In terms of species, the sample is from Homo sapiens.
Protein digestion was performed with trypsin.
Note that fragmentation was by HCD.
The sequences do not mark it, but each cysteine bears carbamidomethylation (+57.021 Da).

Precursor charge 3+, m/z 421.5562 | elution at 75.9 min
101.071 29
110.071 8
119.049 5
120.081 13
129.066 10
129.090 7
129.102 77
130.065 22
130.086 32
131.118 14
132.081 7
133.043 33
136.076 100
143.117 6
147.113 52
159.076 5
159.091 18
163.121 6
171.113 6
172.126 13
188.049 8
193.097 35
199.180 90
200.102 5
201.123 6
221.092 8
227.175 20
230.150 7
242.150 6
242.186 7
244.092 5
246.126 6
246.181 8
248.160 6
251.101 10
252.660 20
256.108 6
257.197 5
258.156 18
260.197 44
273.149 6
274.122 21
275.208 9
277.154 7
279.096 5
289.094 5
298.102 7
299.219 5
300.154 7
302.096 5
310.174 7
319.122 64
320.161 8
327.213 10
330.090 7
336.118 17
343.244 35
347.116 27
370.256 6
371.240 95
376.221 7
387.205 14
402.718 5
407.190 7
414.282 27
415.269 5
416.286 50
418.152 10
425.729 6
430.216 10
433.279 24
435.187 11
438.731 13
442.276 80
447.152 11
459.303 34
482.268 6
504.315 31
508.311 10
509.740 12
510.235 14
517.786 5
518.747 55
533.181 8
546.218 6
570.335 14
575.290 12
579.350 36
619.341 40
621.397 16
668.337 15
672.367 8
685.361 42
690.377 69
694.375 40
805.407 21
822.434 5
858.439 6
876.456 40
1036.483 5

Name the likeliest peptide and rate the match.
LLCWADAGTKK (0.99)

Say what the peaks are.
129.10 [y1-18], 130.09 [y1-17], 133.04 [imm(C(cam))], 147.11 [y1], 159.09 [imm(W)], 199.18 [a2], 227.18 [b2], 244.09 [internal DAG], 252.66 [y5(2+)], 257.20 [y2-18], 275.21 [y2], 310.17 [y6(2+)], 387.21 [b3], 415.27 [y4-18], 418.15 [internal CWA], 430.22 [y8-17(2+)], 433.28 [y4], 438.73 [y8(2+)], 504.32 [y5], 509.74 [y9-18(2+)], 510.24 [y9-17(2+)], 518.75 [y9(2+)], 533.18 [internal CWAD], 575.29 [y10(2+)], 619.34 [y6], 672.37 [y7-18], 690.38 [y7], 858.44 [y8-18], 876.46 [y8], 1036.48 [y9]
Probable co-eluting peptide: RTIAQDYGVLK/3 at m/z 421.91, with 258.16 [b2], 260.20 [y2], 371.24 [b3], 416.29 [y4], 442.28 [b4], 570.34 [b5], 579.35 [y5], 685.36 [b6], 694.38 [y6], 822.43 [y7]